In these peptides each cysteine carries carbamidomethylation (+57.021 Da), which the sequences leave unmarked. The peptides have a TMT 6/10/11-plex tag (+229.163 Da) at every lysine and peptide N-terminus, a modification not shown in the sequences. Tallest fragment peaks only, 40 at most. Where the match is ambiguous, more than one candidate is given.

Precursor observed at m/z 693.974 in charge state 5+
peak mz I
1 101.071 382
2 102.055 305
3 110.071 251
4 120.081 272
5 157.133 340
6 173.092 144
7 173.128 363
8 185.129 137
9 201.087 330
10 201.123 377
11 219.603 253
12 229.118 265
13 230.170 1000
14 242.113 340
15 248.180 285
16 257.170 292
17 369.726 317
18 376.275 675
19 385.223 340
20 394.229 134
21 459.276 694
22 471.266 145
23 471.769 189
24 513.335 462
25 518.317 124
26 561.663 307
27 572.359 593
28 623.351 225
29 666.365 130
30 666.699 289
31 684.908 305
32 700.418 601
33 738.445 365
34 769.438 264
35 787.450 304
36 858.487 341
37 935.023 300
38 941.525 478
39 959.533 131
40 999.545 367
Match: QTLQSATVEAIEADEAIKGFS(ph)PQHK
Estimated probability: 90%
PTMs: phosphorylation on S21
Monoisotopic mass: 3464.8161 Da
Share of listed intensity explained: 74%
Bonds covered: 9 of 24
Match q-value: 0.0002
Source protein: Protein phosphatase 3 catalytic subunit alpha (Ppp3ca, P63328)
Species: Mus musculus
Order not fixed by the main ion series: Q1-T2, V8-S21, P22-Q23
Peak identities: 101.071 Q immonium, 102.055 E immonium, 110.071 H immonium, 120.081 F immonium, 157.133 int. AI-28, 173.092 int. AT, 173.128 int. TV-28, 185.129 int. AI, 201.087 int. EA, 201.123 int. TV, 229.118 int. VE, 230.170 tag ion, 257.170 y2^2, 369.726 y4^2, 376.275 y1, 459.276 b2, 513.335 y2, 572.359 b3, 684.908 y8-98^2, 700.418 b4, 738.445 y4, 769.438 b5-18, 787.450 b5, 858.487 b6, 941.525 b7-18, 959.533 b7

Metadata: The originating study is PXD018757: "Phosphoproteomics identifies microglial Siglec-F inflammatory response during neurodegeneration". The sample originates from Mus musculus. Recorded for this sample: method: TMT labelled, phosphopeptide enrichment, LC-MS/MS. Protein cleavage by trypsin. Frag. method: HCD.